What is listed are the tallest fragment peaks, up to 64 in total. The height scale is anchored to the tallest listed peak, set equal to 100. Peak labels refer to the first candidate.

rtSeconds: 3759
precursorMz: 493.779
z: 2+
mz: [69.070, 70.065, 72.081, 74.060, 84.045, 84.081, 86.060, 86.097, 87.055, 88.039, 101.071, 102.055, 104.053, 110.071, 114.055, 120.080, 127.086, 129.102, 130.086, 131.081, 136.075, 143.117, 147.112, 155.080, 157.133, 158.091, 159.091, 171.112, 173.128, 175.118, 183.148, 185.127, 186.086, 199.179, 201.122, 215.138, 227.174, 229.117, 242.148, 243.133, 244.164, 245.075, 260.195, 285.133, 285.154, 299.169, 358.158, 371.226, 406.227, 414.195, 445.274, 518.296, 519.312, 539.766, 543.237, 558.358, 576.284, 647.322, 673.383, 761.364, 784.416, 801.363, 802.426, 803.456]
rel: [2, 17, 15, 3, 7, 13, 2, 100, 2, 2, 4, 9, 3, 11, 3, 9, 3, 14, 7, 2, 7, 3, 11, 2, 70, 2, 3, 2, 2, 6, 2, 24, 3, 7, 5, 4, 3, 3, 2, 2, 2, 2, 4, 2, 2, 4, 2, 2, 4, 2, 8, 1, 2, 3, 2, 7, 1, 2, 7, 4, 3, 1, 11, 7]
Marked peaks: y(1) +K (147.112), y(2) +L (260.195), y(4) +GQ (445.274), y(5) +I (558.358), y(6) +D (673.383), y(7) +E (802.426), b(2) +AL (185.127), y(1)-H2O (129.102), y(1)-NH3 (130.086), y(3)-NH3 (371.226), y(7)-H2O (784.416), a(2) (157.133), int IG-CO (143.117), int GQ-CO (158.091), int IG (171.112), int GQ (186.086), int DI-CO (201.122), int LE-CO (215.138), int DI (229.117), int QL (242.148), int LE (243.133), int ED (245.075), int IGQ (299.169), int LED (358.158), int DIGQ (414.195), E-H2O immonium (84.045), K-NH3 immonium (84.081), L/I immonium (86.097), D immonium (88.039), Q immonium (101.071), E immonium (102.055)
ID: ALEDIGQLK, 0.99
Modified residues: none | Molecular formula: C43H75N11O15 | Bond coverage: 6 of 8 | Source protein: Keratin, type II cytoskeletal 8 (LOC115577207, A0A671WU88) | Residues: 295-303 | Observed mass: 985.543 Da | Residues whose order the peaks leave open: A1-L2, G6-Q7

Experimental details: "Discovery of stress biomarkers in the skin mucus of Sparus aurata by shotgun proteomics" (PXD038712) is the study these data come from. Organism(s): Sparus aurata. Conditions of this sample: material: skin mucus; treatment: repeated net-handling. The protease here was trypsin. Instrument: Q Exactive.